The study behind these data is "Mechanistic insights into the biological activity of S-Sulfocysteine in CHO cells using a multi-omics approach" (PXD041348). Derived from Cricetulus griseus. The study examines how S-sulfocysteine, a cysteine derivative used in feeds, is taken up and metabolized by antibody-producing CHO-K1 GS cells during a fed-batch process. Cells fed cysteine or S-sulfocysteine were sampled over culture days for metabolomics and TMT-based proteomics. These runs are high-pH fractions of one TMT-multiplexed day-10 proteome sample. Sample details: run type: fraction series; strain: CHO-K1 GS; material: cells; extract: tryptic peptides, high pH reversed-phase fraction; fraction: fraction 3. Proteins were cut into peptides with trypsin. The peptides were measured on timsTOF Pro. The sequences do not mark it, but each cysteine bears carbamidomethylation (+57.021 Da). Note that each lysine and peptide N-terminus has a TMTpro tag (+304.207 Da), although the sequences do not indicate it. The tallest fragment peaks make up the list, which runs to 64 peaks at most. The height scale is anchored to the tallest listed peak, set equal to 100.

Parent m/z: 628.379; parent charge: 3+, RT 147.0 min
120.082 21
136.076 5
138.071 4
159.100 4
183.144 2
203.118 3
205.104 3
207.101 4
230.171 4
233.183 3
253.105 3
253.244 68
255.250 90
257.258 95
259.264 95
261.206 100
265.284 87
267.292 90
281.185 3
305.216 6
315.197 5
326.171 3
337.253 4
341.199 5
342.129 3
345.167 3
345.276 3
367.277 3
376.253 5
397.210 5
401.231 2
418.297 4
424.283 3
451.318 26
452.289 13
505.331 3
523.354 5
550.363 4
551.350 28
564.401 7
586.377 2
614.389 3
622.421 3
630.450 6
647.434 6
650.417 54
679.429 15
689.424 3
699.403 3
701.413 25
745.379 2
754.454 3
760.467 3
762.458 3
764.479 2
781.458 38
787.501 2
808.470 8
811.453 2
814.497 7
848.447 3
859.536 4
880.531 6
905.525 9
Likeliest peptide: APLDIPIPDPVK, probability 90%
Modified residues: only the fixed ones
Molecular formula: C76[13C]14H149N15[15N]4O23
Matched intensity: 8%
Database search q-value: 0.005
Precursor neutral mass: 1882.115 Da
Interpreted peaks: 305.216 -> whole tag, 376.253 -> b1, 451.318 -> y1, 586.377 -> b3, 647.434 -> y3, 701.413 -> b4, 754.454 -> y11²⁺, 762.458 -> y4, 814.497 -> b5, 859.536 -> y5